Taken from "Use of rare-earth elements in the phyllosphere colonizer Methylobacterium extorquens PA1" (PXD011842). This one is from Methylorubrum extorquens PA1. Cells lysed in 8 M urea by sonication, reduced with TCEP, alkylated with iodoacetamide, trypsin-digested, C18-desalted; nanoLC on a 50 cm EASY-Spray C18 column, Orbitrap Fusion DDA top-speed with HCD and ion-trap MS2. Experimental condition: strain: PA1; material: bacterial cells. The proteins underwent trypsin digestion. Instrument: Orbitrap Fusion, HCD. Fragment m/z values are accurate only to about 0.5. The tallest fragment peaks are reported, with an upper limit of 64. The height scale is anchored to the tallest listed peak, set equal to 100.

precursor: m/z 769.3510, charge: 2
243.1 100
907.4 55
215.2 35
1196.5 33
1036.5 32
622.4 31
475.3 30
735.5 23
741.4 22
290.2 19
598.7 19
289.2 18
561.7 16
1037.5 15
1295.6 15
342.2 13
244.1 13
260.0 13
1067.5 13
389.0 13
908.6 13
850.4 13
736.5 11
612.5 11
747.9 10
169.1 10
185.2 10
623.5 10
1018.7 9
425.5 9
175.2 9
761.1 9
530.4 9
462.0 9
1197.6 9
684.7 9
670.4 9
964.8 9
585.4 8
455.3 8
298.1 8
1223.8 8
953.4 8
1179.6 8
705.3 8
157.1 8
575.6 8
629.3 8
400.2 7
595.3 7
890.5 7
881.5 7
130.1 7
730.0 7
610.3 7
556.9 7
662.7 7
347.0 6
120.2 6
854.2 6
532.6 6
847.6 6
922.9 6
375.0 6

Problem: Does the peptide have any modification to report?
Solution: Yes, the following: carbamidomethylation on C4.

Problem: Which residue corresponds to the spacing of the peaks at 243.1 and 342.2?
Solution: The difference is 99.1, which corresponds to valine (V), residue mass 99.1.

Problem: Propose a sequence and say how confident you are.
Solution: IEVC(+57.02)EGDLFGENR
Certainty: 0.99

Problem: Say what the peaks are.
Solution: {"175.2": "y(1)", "289.2": "y(2)", "475.3": "y(4)", "622.4": "y(5)", "735.5": "y(6)", "850.4": "y(7)", "907.4": "y(8)", "1036.5": "y(9)", "1196.5": "y(10)", "598.7": "y(10)²⁺", "1295.6": "y(11)", "243.1": "b(2)", "342.2": "b(3)", "157.1": "y(1)-H2O", "400.2": "y(3)-H2O", "890.5": "y(8)-NH3", "1179.6": "y(10)-NH3", "215.2": "a(2)", "120.2": "F immonium", "623.5": "y(5) iso1", "736.5": "y(6) iso1", "908.6": "y(8) iso1", "1037.5": "y(9) iso1", "1197.6": "y(10) iso1"}

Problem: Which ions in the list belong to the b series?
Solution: b2 and b3.

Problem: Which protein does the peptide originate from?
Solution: Fumarylacetoacetate hydrolase family protein (KEC54_12160, A0AAX3WP01), residues 23 to 35; number of other genes with the same peptide: 1.

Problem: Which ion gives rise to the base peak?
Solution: Identity of m/z 243.1: b(2) - the first 2 residues (IE), charge 1+.